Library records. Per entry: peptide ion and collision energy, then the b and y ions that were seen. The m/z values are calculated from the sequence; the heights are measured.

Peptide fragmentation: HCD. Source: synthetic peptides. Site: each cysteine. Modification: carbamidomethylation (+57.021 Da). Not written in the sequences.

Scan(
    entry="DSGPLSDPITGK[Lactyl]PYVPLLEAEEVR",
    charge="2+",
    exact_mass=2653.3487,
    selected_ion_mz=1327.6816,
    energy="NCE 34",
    mz_values=[175.12, 274.19, 357.14, 403.23, 470.22, 532.27, 557.26, 603.31, 672.28, 732.35, 845.44, 882.42, 1040.49, 1055.57, 1154.64, 1240.61, 1240.63, 1317.70, 1414.76, 1614.87, 1671.90, 1772.94, 1983.08],
    intensity_values=[78, 91, 44, 43, 101, 16, 42, 99, 42, 53, 30, 28, 16, 530, 77, 49, 49, 24, 1000, 60, 168, 140, 115],
    ion=["y(1)", "y(2)", "b(4)", "y(3)", "b(5)", "y(4)", "b(6)", "y(5)", "b(7)", "y(6)", "y(7)", "b(9)", "b(11)", "y(9)", "y(10)", "b(12)", "b(23)(2+)", "y(11)", "y(12)", "y(13)", "y(14)", "y(15)", "y(17)"]
)

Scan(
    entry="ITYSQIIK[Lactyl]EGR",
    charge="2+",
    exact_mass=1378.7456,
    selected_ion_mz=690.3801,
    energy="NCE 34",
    mz_values=[175.12, 215.14, 232.14, 361.18, 378.20, 465.23, 561.30, 593.29, 674.38, 787.47, 915.53, 1002.56, 1148.62, 1165.62, 1266.67],
    intensity_values=[508, 575, 226, 139, 290, 54, 383, 62, 1000, 542, 219, 715, 53, 511, 206],
    ion=["y(1)", "b(2)", "y(2)", "y(3)", "b(3)", "b(4)", "y(4)", "b(5)", "y(5)", "y(6)", "y(7)", "y(8)", "b(9)", "y(9)", "y(10)"]
)

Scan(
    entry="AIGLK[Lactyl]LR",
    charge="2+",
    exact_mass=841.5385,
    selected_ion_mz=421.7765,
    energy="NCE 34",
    mz_values=[175.12, 185.13, 242.15, 288.20, 488.32, 601.40, 658.42, 771.51],
    intensity_values=[123, 104, 35, 41, 140, 59, 1000, 24],
    ion=["y(1)", "b(2)", "b(3)", "y(2)", "y(3)", "y(4)", "y(5)", "y(6)"]
)

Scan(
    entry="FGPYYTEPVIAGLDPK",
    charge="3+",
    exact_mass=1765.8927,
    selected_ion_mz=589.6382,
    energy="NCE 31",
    mz_values=[147.11, 180.10, 205.10, 244.17, 265.15, 300.67, 302.15, 359.19, 455.27, 465.21, 529.30, 570.32, 600.34, 628.28, 713.42, 729.32, 812.49, 858.37, 909.54, 955.42, 1038.58, 1054.49, 1139.63, 1167.57, 1238.61, 1295.63],
    intensity_values=[165, 4, 36, 1000, 11, 5, 37, 75, 50, 37, 268, 13, 370, 91, 292, 31, 44, 178, 122, 56, 10, 135, 2, 12, 1, 8],
    ion=["y(1)", "y(3)(2+)", "b(2)", "y(2)", "y(5)(2+)", "y(6)(2+)", "b(3)", "y(3)", "y(9)(2+)", "b(4)", "y(5)", "y(11)(2+)", "y(6)", "b(5)", "y(7)", "b(6)", "y(8)", "b(7)", "y(9)", "b(8)", "y(10)", "b(9)", "y(11)", "b(10)", "b(11)", "b(12)"]
)

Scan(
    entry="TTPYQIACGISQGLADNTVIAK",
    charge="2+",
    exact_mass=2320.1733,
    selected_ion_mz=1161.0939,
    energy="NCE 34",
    mz_values=[147.11, 218.15, 300.16, 331.23, 645.39, 760.42, 831.46, 1001.56, 1216.65, 1386.76, 1546.79, 1617.83, 1730.91],
    intensity_values=[508, 460, 256, 469, 494, 418, 198, 510, 1000, 409, 491, 688, 278],
    ion=["y(1)", "y(2)", "b(3)", "y(3)", "y(6)", "y(7)", "y(8)", "y(10)", "y(12)", "y(14)", "y(15)", "y(16)", "y(17)"]
)

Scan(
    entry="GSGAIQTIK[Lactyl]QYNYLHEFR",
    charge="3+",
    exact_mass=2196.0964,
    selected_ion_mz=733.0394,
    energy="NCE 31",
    mz_values=[145.06, 175.12, 202.08, 226.12, 273.12, 294.65, 322.19, 386.20, 451.23, 464.76, 514.26, 588.29, 635.30, 701.37, 735.36, 791.90, 805.41, 842.43, 864.44, 906.46, 963.00, 978.48, 1141.54, 1269.60, 1469.72, 1582.80, 1683.85],
    intensity_values=[70, 519, 192, 218, 1000, 18, 169, 116, 92, 18, 58, 191, 7, 141, 233, 77, 36, 114, 138, 74, 40, 184, 153, 180, 57, 46, 7],
    ion=["b(2)", "y(1)", "b(3)", "y(3)(2+)", "b(4)", "y(4)(2+)", "y(2)", "b(5)", "y(3)", "b(9)(2+)", "b(6)", "y(4)", "y(9)(2+)", "y(5)", "y(10)(2+)", "y(11)(2+)", "b(14)(2+)", "y(12)(2+)", "y(6)", "y(13)(2+)", "y(14)(2+)", "y(7)", "y(8)", "y(9)", "y(10)", "y(11)", "y(12)"]
)

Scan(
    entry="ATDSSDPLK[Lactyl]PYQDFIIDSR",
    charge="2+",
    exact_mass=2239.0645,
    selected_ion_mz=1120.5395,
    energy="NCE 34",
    mz_values=[173.09, 175.12, 262.15, 288.12, 375.15, 377.18, 490.26, 577.21, 603.35, 750.41, 787.35, 865.44, 987.46, 993.50, 1156.56, 1253.62, 1453.73, 1566.82, 1663.87],
    intensity_values=[17, 109, 532, 45, 28, 56, 62, 48, 48, 215, 49, 63, 28, 25, 51, 1000, 90, 23, 95],
    ion=["b(2)", "y(1)", "y(2)", "b(3)", "b(4)", "y(3)", "y(4)", "b(6)", "y(5)", "y(6)", "b(8)", "y(7)", "b(9)", "y(8)", "y(9)", "y(10)", "y(11)", "y(12)", "y(13)"]
)

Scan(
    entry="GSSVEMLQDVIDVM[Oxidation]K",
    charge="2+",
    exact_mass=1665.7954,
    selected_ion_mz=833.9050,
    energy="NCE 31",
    mz_values=[145.06, 147.11, 232.09, 294.15, 331.16, 393.22, 418.22, 508.24, 591.24, 604.31, 621.33, 720.40, 805.39, 832.39, 835.42, 963.48, 1046.48, 1076.57, 1207.61, 1274.59, 1336.65, 1373.66, 1522.75],
    intensity_values=[86, 605, 139, 497, 288, 336, 6, 429, 115, 72, 263, 79, 15, 21, 1000, 185, 15, 199, 88, 4, 160, 6, 45],
    ion=["b(2)", "y(1)", "b(3)", "y(2)", "b(4)", "y(3)", "y(7)(2+)", "y(4)", "b(6)", "y(10)(2+)", "y(5)", "y(6)", "y(14)(2+)", "b(8)", "y(7)", "y(8)", "b(10)", "y(9)", "y(10)", "b(12)", "y(11)", "b(13)", "y(13)"]
)

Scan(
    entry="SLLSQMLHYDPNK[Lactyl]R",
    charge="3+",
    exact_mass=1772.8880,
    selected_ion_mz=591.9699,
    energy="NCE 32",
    mz_values=[175.12, 201.12, 293.67, 314.21, 351.18, 375.24, 401.24, 489.28, 501.24, 529.30, 537.28, 557.79, 586.33, 623.31, 687.34, 701.36, 730.85, 787.39, 800.40, 843.94, 864.42, 1001.48, 1114.56, 1245.60, 1399.67],
    intensity_values=[212, 943, 28, 52, 2, 27, 18, 20, 206, 22, 4, 86, 1000, 161, 30, 206, 597, 642, 2, 12, 363, 388, 126, 62, 10],
    ion=["y(1)", "b(2)", "y(4)(2+)", "b(3)", "y(5)(2+)", "y(2)", "b(4)", "y(3)", "y(7)(2+)", "b(5)", "b(9)(2+)", "y(8)(2+)", "y(4)", "y(9)(2+)", "y(10)(2+)", "y(5)", "y(11)(2+)", "y(12)(2+)", "b(13)(2+)", "y(13)(2+)", "y(6)", "y(7)", "y(8)", "y(9)", "b(12)"]
)

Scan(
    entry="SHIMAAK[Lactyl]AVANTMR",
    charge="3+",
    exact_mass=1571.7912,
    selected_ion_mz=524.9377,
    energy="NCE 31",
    mz_values=[175.12, 225.10, 235.12, 261.13, 296.65, 306.15, 306.16, 338.18, 346.18, 381.70, 406.21, 407.21, 441.73, 469.22, 481.76, 491.26, 517.28, 521.25, 526.78, 540.26, 592.29, 611.30, 691.36, 699.85, 762.39, 811.41, 882.45, 962.51, 981.52, 1104.58],
    intensity_values=[426, 234, 9, 13, 15, 90, 90, 374, 45, 9, 271, 150, 152, 132, 2, 61, 2, 569, 24, 196, 1000, 460, 668, 7, 652, 290, 303, 2, 17, 7],
    ion=["y(1)", "b(2)", "b(4)(2+)", "y(4)(2+)", "y(5)(2+)", "b(6)(2+)", "y(2)", "b(3)", "y(6)(2+)", "y(7)(2+)", "b(7)(2+)", "y(3)", "b(8)(2+)", "b(4)", "y(8)(2+)", "b(9)(2+)", "y(9)(2+)", "y(4)", "b(10)(2+)", "b(5)", "y(5)", "b(6)", "y(6)", "b(13)(2+)", "y(7)", "b(7)", "b(8)", "y(8)", "b(9)", "y(10)"]
)

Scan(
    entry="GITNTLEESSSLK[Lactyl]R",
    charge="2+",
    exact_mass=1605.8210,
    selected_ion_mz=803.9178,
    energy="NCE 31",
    mz_values=[171.11, 175.12, 272.16, 375.24, 386.20, 487.25, 488.32, 504.25, 560.80, 575.35, 600.34, 611.32, 662.38, 668.34, 718.86, 729.38, 749.42, 775.41, 858.42, 878.46, 945.45, 1007.50, 1032.48, 1120.58, 1221.63, 1335.68, 1436.72],
    intensity_values=[375, 358, 261, 206, 22, 152, 69, 60, 7, 199, 42, 64, 275, 7, 22, 21, 591, 34, 12, 670, 39, 1000, 3, 650, 267, 143, 66],
    ion=["b(2)", "y(1)", "b(3)", "y(2)", "b(4)", "b(5)", "y(3)", "y(8)(2+)", "y(9)(2+)", "y(4)", "b(6)", "y(10)(2+)", "y(5)", "y(11)(2+)", "y(12)(2+)", "b(7)", "y(6)", "y(13)(2+)", "b(8)", "y(7)", "b(9)", "y(8)", "b(10)", "y(9)", "y(10)", "y(11)", "y(12)"]
)

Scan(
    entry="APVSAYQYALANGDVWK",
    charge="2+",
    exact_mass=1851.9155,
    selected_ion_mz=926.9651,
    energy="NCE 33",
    mz_values=[147.11, 169.10, 268.17, 333.19, 355.20, 426.23, 432.26, 547.29, 589.30, 604.31, 718.35, 789.39, 902.47, 973.51, 1136.57, 1264.63, 1427.70, 1498.73, 1585.76],
    intensity_values=[431, 1000, 255, 811, 364, 205, 209, 179, 165, 416, 589, 623, 392, 552, 674, 233, 298, 216, 212],
    ion=["y(1)", "b(2)", "b(3)", "y(2)", "b(4)", "b(5)", "y(3)", "y(4)", "b(6)", "y(5)", "y(6)", "y(7)", "y(8)", "y(9)", "y(10)", "y(11)", "y(12)", "y(13)", "y(14)"]
)

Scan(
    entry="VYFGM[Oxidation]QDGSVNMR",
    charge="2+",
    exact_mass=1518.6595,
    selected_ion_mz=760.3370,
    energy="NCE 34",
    mz_values=[175.12, 263.14, 306.16, 420.20, 467.23, 519.27, 606.30, 663.32, 778.35, 906.41, 1053.45, 1110.47, 1257.54],
    intensity_values=[728, 601, 105, 219, 68, 156, 103, 1000, 724, 721, 100, 445, 263],
    ion=["y(1)", "b(2)", "y(2)", "y(3)", "b(4)", "y(4)", "y(5)", "y(6)", "y(7)", "y(8)", "y(9)", "y(10)", "y(11)"]
)

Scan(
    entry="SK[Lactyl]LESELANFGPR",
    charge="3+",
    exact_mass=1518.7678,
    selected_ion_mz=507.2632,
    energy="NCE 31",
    mz_values=[136.59, 165.10, 175.12, 201.12, 238.63, 272.17, 288.16, 295.66, 309.16, 329.19, 331.17, 387.72, 401.24, 465.74, 476.26, 530.28, 590.30, 596.30, 617.31, 661.34, 746.36, 774.43, 859.44, 903.47, 930.48, 990.50],
    intensity_values=[5, 17, 521, 1000, 67, 241, 594, 53, 17, 748, 232, 17, 211, 22, 614, 416, 843, 19, 65, 693, 250, 186, 91, 3, 24, 19],
    ion=["y(2)(2+)", "y(3)(2+)", "y(1)", "b(3)(2+)", "y(4)(2+)", "y(2)", "b(2)", "y(5)(2+)", "b(5)(2+)", "y(3)", "y(6)(2+)", "y(7)(2+)", "b(3)", "b(8)(2+)", "y(4)", "b(4)", "y(5)", "b(10)(2+)", "b(5)", "y(6)", "b(6)", "y(7)", "b(7)", "y(8)", "b(8)", "y(9)"]
)